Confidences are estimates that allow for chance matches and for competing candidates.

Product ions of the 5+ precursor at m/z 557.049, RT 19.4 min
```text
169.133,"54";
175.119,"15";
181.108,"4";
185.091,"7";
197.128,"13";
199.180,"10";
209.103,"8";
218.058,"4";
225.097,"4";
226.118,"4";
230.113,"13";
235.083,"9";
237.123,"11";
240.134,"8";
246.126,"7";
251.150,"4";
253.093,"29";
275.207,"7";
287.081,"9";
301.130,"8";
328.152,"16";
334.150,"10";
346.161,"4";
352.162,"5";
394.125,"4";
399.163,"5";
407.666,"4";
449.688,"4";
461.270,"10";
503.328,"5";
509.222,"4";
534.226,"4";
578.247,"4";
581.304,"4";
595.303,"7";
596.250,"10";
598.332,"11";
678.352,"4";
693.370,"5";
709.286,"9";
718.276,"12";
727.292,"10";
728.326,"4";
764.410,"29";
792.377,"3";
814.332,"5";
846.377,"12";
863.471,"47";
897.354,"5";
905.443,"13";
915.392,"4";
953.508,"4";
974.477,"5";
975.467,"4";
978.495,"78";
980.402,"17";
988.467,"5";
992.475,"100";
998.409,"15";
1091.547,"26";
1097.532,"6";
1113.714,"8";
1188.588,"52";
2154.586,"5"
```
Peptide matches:
#1 HAHYSMSTTSC[Carbamidomethyl]GC[Carbamidomethyl]LPVSGSYHGEKK (prob. 0.99)
Modified residues: carbamidomethylation on C11 and carbamidomethylation on C13 | Matched intensity: 49% | Bond coverage: 13 of 24 | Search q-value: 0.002 | Precursor neutral mass: 2780.209 Da | Order not shown by the fragments: H1-A2, T8-L14, G18-Y20, G22-E23
Annotated peaks: y2 (275.207) | y4 (461.270) | y5 (598.332) | y8 (905.443) | y9 (992.475) | y10 (1091.547) | y11 (1188.588) | b2 (209.103) | b3 (346.161) | b4 (509.222) | b5 (596.250) | b6 (727.292) | b7 (814.332) | b7 2+ (407.666) | y5-NH3 (581.304) | y9-H2O (974.477) | b3-H2O (328.152) | b5-H2O (578.247) | b6-H2O (709.286) | b8-H2O (897.354) | b9-H2O (998.409) | a2 (181.108) | int(PV-CO) (169.133) | int(PV) (197.128) | int(C[Carbamidomethyl]G) (218.058) | int(HY) (301.130)

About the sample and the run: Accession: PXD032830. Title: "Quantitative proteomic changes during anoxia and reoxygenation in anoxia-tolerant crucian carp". Recorded for this sample: organism: Carassius carassius. Peptides were generated by digestion with trypsin. The mass spectrometer used for acquisition was Q Exactive.